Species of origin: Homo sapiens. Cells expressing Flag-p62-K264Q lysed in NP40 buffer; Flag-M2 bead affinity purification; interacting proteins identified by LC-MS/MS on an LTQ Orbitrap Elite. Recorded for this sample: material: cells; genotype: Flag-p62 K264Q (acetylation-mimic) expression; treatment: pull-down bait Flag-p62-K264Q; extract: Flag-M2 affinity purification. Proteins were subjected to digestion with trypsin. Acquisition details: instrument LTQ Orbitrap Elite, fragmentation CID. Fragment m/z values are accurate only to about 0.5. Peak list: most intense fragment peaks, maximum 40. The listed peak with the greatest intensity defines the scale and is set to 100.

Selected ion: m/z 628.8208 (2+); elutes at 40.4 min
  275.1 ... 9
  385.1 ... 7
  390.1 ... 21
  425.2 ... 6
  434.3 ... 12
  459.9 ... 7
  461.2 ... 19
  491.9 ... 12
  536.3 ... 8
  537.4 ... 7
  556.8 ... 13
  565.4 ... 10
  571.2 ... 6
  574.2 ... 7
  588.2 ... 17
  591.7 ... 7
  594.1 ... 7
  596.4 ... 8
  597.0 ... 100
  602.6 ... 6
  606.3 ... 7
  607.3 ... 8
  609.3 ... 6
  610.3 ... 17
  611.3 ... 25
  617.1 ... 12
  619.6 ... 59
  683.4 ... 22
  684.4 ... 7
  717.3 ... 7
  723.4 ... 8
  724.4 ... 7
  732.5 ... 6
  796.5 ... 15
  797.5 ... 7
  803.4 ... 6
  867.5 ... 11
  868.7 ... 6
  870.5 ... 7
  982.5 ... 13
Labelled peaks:
| m/z | ion |
|---|---|
| 536.3 | y4 |
| 683.4 | y5 |
| 796.5 | y6 |
| 867.5 | y7 |
| 434.3 | y7++ |
| 982.5 | y8 |
| 491.9 | y8++ |
| 565.4 | y9++ |
| 275.1 | b2 |
| 390.1 | b3 |
| 461.2 | b4 |
| 574.2 | b5 |
| 619.6 | precursor-H2O++ |
| 684.4 | y5 isotope |
| 797.5 | y6 isotope |
| 868.7 | y7 isotope |
Likeliest peptide: (+27.99)-VFDAIM(+15.99)NFKK (probable)
PTMs: formylation on the N-terminus and oxidation on M6
Elemental formula: C58H89N13O16S
Theoretical neutral mass: 1255.6271 Da
Share of listed intensity explained: 44%
Cleavages seen: 6 of 9
Source protein: Elongation factor 2 (EEF2, P13639)
Position in protein: 300-309
Taxon: Homo sapiens
Measured neutral mass: 1255.627 Da
Stretches of unproven order: N7-K10